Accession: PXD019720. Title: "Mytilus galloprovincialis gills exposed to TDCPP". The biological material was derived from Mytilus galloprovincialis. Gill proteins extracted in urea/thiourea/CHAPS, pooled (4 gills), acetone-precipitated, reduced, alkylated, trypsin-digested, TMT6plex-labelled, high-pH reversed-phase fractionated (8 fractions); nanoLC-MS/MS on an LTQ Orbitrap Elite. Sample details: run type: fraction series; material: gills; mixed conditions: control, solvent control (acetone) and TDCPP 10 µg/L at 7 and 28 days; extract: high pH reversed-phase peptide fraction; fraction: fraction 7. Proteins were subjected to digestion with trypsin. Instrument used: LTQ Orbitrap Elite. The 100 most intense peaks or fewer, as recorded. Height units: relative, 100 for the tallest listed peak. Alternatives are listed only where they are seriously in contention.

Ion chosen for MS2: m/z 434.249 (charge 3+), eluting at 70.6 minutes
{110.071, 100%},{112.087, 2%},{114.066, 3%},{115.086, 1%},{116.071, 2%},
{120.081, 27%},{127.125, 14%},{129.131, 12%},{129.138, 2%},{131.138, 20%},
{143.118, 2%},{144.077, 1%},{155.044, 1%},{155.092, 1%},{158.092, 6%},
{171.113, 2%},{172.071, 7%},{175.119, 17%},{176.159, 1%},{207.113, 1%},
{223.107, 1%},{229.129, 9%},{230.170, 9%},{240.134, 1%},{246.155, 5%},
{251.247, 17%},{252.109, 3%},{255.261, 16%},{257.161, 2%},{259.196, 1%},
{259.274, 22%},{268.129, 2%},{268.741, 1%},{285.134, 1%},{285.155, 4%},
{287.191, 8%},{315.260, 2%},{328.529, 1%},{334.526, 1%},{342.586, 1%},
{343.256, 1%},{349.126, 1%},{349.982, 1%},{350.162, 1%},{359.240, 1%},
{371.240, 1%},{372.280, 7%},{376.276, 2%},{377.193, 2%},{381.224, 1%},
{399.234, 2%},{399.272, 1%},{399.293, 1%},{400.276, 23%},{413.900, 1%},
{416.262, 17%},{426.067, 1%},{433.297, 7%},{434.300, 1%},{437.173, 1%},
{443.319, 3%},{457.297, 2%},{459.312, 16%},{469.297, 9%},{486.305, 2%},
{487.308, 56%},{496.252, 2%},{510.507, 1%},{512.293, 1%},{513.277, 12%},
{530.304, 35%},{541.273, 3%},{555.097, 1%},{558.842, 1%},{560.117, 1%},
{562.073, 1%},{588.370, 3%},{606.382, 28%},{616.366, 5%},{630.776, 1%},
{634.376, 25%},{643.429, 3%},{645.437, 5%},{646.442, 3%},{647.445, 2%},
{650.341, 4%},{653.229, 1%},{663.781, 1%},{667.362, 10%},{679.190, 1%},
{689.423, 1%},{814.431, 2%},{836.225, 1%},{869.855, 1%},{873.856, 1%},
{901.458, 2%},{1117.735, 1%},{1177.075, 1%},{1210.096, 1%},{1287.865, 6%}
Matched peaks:
110.071: immonium H
112.087: immonium R-NH3
120.081: immonium F
127.125: tag reporter
129.131: tag reporter
129.138: tag reporter
131.138: tag reporter
143.118: GI-CO internal
144.077: NG-CO internal
158.092: y1-NH3
171.113: GI internal
172.071: NG internal
175.119: y1
229.129: y2-NH3
230.170: whole tag
246.155: y2
252.109: HN internal
259.196: a1
285.134: FH internal
285.155: NGI internal
287.191: b1
359.240: y3
372.280: a2
399.234: y4-NH3
400.276: b2
416.262: y4
459.312: a3
469.297: b3-H2O
487.308: b3
513.277: y5-NH3
530.304: y5
606.382: a4
616.366: b4-H2O
634.376: b4
650.341: y6-NH3
667.362: y6
814.431: y7
901.458: y8
ID: (tmt)-GLSFHNGIAR
Match probability: 0.99
PTMs: a TMT 6/10/11-plex tag on the N-terminus
Theoretical neutral mass: 1299.7251 Da
Intensity explained: 77%
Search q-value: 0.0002
Protein: Tektin (MGAL_10B026084, A0A8B6GHQ1)
Location: 332-341
Species: Mytilus galloprovincialis
Neutral mass: 1299.725 Da
Residues whose order the peaks leave open: none